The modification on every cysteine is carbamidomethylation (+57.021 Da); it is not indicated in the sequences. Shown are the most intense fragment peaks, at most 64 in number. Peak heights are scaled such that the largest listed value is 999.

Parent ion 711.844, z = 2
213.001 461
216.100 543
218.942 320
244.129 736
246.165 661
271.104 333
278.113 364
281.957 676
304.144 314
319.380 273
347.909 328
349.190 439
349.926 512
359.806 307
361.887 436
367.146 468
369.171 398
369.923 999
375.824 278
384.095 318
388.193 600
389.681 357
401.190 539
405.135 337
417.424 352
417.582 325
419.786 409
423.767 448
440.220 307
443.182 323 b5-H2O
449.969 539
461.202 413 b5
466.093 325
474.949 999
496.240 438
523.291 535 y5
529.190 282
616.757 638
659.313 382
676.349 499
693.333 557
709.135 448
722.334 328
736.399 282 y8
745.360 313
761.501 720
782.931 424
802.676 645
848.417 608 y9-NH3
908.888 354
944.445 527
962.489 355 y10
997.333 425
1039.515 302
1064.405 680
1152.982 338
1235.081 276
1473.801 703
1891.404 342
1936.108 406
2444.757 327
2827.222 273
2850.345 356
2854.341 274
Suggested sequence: TSGSQPEAAAYGGVK
ID confidence: weak
Close rivals: none in contention
Measured neutral mass: 1421.673 Da

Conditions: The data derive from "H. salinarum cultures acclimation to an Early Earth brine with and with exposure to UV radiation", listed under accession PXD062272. The material is from Halobacterium salinarum NRC-1. The study tests whether acclimation of Halobacterium salinarum to Early Earth and Mars analogue brines changes cell envelope composition and affects how well envelope proteins survive UV irradiation in brine. Cell envelope extracts from control and brine-acclimated cultures were incubated in a chaotropic brine (E2), with or without UV exposure, and their proteins were profiled by LC-MS/MS. Recorded for this sample: strain: NRC-1; material: cell envelope extract; extract: cell envelope proteins, tryptic digest. Digestion enzyme: trypsin. The spectra were recorded on maXis.